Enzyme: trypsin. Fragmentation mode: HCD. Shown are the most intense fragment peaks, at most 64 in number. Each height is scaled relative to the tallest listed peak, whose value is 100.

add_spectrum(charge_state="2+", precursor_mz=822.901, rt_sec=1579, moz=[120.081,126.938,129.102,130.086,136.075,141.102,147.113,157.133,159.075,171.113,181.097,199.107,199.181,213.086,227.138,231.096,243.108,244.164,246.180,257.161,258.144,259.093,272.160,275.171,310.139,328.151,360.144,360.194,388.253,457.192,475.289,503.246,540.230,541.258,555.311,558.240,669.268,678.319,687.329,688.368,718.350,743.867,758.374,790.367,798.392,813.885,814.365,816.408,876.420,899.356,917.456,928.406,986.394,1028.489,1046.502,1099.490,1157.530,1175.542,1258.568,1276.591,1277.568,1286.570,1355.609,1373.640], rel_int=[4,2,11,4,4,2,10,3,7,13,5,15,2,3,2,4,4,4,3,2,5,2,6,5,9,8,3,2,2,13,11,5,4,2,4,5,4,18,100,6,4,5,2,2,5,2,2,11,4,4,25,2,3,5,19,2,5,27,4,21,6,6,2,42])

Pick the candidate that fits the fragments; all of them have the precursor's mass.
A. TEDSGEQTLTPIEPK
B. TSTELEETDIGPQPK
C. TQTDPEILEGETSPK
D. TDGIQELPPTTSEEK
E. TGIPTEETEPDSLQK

It is E, TGIPTEETEPDSLQK.

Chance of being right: 99%
Ions assigned: y1-H2O (129.102); y1-NH3 (130.086); y1 (147.113); b2 (159.075); int GI (171.113); int PT-H2O (181.097); int PT (199.107); int PD (213.086); int TE (231.096); a3 (244.164); y2-H2O (257.161); y2-NH3 (258.144); int EE (259.093); b3 (272.160); y2 (275.171); int PTE-H2O (310.139); int PTE (328.151); y3 (388.253); int PTEE (457.192); y4 (475.289); int PDSLQ (541.258); int PTEET (558.240); y12-H2O++ (678.319); y12++ (687.329); y13++ (743.867); y7-H2O (798.392); y7 (816.408); y8 (917.456); y9-H2O (1028.489); y9 (1046.502); y10-H2O (1157.530); y10 (1175.542); y11-H2O (1258.568); y11 (1276.591); y12 (1373.640)